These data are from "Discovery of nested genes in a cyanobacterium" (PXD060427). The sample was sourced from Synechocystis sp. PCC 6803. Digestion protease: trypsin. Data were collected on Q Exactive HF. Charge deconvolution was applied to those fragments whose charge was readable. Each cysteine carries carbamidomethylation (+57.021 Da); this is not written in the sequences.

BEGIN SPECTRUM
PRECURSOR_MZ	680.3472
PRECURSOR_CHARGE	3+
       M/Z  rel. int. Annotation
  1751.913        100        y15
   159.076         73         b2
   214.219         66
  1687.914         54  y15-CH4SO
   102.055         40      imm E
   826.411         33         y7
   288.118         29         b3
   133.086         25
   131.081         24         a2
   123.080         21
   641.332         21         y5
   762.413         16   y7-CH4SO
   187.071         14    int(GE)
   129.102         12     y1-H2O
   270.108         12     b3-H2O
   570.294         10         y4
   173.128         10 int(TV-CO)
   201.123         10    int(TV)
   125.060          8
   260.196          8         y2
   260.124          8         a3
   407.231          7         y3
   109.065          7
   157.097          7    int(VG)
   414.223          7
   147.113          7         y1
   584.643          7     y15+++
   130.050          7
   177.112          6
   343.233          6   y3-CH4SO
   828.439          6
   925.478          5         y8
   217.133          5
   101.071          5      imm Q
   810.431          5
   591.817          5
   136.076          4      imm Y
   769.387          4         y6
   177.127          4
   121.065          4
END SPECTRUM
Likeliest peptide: TGEPFDRPITVGQAYM(+15.99)LK
Conf.: very high
PTMs: oxidation on M16
Calculated monoisotopic mass: 2038.0194 Da
Precursor error: +0.2 ppm
Share of listed intensity explained: 75%
Backbone bonds with an ion: 10 of 17
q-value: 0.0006
Protein: DNA-directed RNA polymerase subunit beta (rpoB, P77965)
Protein positions: 934-951
Protein's organism: Synechocystis sp.
Neutral mass: 2038.020 Da